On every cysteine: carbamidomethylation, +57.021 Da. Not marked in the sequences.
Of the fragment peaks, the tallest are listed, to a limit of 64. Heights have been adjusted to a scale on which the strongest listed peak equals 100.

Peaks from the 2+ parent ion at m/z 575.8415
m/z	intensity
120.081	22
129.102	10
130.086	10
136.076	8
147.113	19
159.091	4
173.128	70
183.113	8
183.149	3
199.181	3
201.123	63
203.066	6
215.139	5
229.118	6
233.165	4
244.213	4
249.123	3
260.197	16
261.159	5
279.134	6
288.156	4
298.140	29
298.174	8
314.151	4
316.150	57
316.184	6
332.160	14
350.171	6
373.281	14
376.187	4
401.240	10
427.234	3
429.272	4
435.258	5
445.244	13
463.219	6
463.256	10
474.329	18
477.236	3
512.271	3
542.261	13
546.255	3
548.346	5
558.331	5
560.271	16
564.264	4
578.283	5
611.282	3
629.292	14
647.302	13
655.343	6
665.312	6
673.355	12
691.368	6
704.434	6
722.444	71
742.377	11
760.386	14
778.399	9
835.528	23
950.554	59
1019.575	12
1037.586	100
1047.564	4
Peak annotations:
- y1 +K, 147.113
- y2 +I, 260.197
- y3 +L, 373.281
- y4 +T, 474.329
- y6 +FT, 722.444
- y7 +I, 835.528
- y8 +D, 950.554
- y9 +S, 1037.586
- b2 +IS, 201.123
- b3 +D, 316.150
- b7, 778.399
- y1-H2O, 129.102
- y1-NH3, 130.086
- y6-H2O, 704.434
- y9-H2O, 1019.575
- b2-H2O, 183.113
- b3-H2O, 298.140
- b7-H2O, 760.386
- a2, 173.128
- a3, 288.156
- internal SD, 203.066
- internal TL, 215.139
- internal DI, 229.118
- internal IF-CO, 233.165
- internal FT, 249.123
- internal IF, 261.159
- internal TTL-H2O, 298.174
- internal TTL, 316.184
- internal FTT-H2O, 332.160
- internal FTT, 350.171
- internal DIF, 376.187
- internal TTLI, 429.272
- internal SDIF, 463.219
- internal IFTT, 463.256
- internal DIFT, 477.236
- imm(F), 120.081
Likeliest peptide: ISDIFTTLIK
Chance of being right: 99%
Mods: none
Molecular formula: C54H91N11O16
Theoretical neutral mass: 1149.6645 Da
Mass error: +3.4 ppm
Bonds covered: 8 of 9
Observed mass: 1149.668 Da

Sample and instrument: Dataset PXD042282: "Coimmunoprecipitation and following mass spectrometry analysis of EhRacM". In terms of species, the sample is from Entamoeba histolytica HM-1:IMSS. Recorded for this sample: strain: HM-1:IMSS; material: trophozoites; genotype: HA-EhRacM overexpression; treatment: DSP crosslinking; medium: BIS medium; extract: anti-HA co-immunoprecipitation eluate. Proteolysis was carried out with trypsin. Tandem mass spectra were obtained on Orbitrap Fusion Lumos.